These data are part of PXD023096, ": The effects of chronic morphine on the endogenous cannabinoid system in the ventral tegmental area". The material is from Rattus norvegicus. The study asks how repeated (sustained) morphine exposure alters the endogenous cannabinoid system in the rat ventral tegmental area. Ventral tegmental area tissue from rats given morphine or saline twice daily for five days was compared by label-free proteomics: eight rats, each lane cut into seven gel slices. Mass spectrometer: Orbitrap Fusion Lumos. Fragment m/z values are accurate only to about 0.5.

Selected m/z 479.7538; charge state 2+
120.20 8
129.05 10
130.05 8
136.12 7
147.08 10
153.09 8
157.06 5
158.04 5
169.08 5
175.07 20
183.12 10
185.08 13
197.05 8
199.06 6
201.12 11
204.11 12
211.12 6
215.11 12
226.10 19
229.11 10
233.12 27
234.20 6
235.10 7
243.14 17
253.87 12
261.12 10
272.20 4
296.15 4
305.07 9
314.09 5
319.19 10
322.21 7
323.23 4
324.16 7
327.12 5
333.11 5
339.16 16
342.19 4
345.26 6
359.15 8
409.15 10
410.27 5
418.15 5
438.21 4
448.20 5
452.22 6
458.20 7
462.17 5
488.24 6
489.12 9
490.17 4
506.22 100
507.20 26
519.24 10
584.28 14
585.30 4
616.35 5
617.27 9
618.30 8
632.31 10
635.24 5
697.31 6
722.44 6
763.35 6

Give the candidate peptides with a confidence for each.
(-nh3)-QVLEPSFR 99%

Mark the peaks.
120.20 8 Imm-F
129.05 10 ?
130.05 8 ?
136.12 7 ?
147.08 10 ?
153.09 8 ?
157.06 5 y1-H2O
158.04 5 ?
169.08 5 ?
175.07 20 y1
183.12 10 a2
185.08 13 ?
197.05 8 ?
199.06 6 ?
201.12 11 ?
204.11 12 ?
211.12 6 b2
215.11 12 ?
226.10 19 ?
229.11 10 ?
233.12 27 ?
234.20 6 ?
235.10 7 ?
243.14 17 ?
253.87 12 y4++
261.12 10 ?
272.20 4 ?
296.15 4 a3
305.07 9 y2-NH3
314.09 5 ?
319.19 10 ?
322.21 7 y2
323.23 4 ?
324.16 7 b3
327.12 5 ?
333.11 5 ?
339.16 16 ?
342.19 4 ?
345.26 6 ?
359.15 8 ?
409.15 10 y3
410.27 5 ?
418.15 5 ?
438.21 4 ?
448.20 5 ?
452.22 6 ?
458.20 7 ?
462.17 5 ?
488.24 6 y4-H2O
489.12 9 y4-NH3
490.17 4 ?
506.22 100 y4
507.20 26 y4 M+1
519.24 10 ?
584.28 14 ?
585.30 4 ?
616.35 5 ?
617.27 9 y5-H2O
618.30 8 ?
632.31 10 ?
635.24 5 y5
697.31 6 ?
722.44 6 ?
763.35 6 ?

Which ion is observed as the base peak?
m/z 506.22 is identified as y4, representing the last 4 residues (PSFR), charge 1+.

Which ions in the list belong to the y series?
y1, y2, y3, y4 and y5.

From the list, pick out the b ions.
b2 and b3.

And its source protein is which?
Elongation factor 1-gamma (Eef1g, Q68FR6), residues 174 to 181.